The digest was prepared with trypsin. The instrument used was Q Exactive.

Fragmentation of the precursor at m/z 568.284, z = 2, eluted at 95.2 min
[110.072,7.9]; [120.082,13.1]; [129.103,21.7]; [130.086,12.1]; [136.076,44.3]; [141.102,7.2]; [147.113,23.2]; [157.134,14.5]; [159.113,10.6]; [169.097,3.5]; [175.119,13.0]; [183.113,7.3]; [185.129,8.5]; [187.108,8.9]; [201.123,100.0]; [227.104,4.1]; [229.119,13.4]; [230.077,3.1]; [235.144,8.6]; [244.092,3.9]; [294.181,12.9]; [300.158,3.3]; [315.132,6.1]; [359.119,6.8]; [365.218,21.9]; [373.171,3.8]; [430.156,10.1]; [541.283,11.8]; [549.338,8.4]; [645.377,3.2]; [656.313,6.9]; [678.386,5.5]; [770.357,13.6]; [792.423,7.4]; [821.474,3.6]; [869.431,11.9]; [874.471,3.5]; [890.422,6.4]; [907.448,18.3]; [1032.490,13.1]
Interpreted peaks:
| m/z | ion |
|---|---|
| 120.082 | imm(F) |
| 129.103 | y1-H2O |
| 130.086 | y1-NH3 |
| 147.113 | y1 |
| 157.134 | int. AL-CO |
| 185.129 | int. AL |
| 201.123 | a2 |
| 229.119 | b2 |
| 230.077 | int. DN |
| 244.092 | int. NE |
| 294.181 | y2 |
| 315.132 | int. NEA |
| 359.119 | int. DNE |
| 365.218 | y3 |
| 430.156 | int. DNEA |
| 549.338 | y5 |
| 678.386 | y6 |
| 792.423 | y7 |
| 890.422 | y8-NH3 |
| 907.448 | y8 |
First choice: DLDNEALAFK, probability 0.99
Mods: none
Elemental formula: C50H78N12O18
Cleavages seen: 7 of 9
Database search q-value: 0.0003
Observed mass: 1134.553 Da
Order not shown by the fragments: D1-L2, A6-L7